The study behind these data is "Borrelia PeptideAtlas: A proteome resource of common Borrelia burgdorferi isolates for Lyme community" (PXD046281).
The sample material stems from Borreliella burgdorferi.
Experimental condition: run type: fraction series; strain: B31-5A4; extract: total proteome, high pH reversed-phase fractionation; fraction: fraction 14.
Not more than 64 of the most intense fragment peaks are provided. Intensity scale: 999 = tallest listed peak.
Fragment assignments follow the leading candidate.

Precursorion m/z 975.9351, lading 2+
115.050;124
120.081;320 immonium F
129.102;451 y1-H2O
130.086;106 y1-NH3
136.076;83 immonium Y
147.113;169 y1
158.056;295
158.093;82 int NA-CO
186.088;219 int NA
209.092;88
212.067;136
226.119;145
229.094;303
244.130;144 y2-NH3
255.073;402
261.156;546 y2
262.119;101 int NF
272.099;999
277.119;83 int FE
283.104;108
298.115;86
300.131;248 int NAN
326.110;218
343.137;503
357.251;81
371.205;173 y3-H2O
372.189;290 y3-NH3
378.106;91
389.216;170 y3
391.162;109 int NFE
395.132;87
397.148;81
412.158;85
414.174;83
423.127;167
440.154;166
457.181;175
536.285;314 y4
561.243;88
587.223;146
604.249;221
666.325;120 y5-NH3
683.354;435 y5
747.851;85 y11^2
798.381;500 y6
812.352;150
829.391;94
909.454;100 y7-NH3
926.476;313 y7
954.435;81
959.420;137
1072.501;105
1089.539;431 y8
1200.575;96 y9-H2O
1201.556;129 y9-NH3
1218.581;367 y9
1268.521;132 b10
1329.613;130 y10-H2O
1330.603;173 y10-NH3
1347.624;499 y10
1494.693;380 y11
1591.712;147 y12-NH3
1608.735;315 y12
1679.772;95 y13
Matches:
1. (+42.01)-N(+0.98)NANFEEYKDFFQNK (60%)
2. (+42.01)-NN(+0.98)ANFEEYKDFFQNK (40%)
The doubt is over which residue is modified.